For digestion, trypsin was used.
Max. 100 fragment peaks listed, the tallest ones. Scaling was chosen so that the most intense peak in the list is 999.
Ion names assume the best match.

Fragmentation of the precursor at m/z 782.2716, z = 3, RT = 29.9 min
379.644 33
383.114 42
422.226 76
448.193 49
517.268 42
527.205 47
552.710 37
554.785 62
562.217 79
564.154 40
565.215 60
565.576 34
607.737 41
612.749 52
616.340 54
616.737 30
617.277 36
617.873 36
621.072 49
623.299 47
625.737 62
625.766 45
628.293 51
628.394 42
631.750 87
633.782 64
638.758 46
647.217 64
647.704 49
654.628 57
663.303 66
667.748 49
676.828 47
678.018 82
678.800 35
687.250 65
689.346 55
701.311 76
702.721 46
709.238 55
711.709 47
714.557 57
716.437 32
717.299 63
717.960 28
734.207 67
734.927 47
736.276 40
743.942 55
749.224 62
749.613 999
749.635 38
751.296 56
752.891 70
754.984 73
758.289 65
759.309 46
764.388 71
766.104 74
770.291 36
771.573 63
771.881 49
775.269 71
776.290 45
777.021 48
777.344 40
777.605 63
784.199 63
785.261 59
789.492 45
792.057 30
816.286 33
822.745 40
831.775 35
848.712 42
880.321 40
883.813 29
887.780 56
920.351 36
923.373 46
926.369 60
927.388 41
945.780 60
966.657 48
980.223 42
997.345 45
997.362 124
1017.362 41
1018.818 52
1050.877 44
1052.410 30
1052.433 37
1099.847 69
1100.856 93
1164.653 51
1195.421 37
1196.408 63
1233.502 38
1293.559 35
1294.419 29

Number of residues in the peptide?
Residue count: 17.

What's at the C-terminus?
Lysine (K)

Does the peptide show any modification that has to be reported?
Yes, the peptide bears carbamidomethylation on C6, phosphorylation on S9 and phosphorylation on S11.

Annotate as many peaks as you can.
b6-H2O 2+ = 379.64 | b10-H3PO4 2+ = 625.74 | y5 = 701.31 | y10-H2O 2+ = 702.72 | b11-H3PO4 2+ = 709.24 | y10 2+ = 711.71 | y11-H3PO4 2+ = 736.28 | b11-H2O 2+ = 749.22 | p-H3PO4 3+ = 749.61 | b6-H2O = 758.29 | b6 = 776.29 | y11 2+ = 785.26 | y12-H3PO4 2+ = 816.29 | b12 2+ = 822.75 | b7 = 923.37 | y7 = 997.36 | b16-H3PO4 2+ = 1050.88 | b8 = 1052.41 | b16 2+ = 1099.85 | y9-H3PO4 = 1195.42

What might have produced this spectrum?
1. TNREDC[+57.0215]FES[+79.9663]ES[+79.9663]EDEFYK [strong]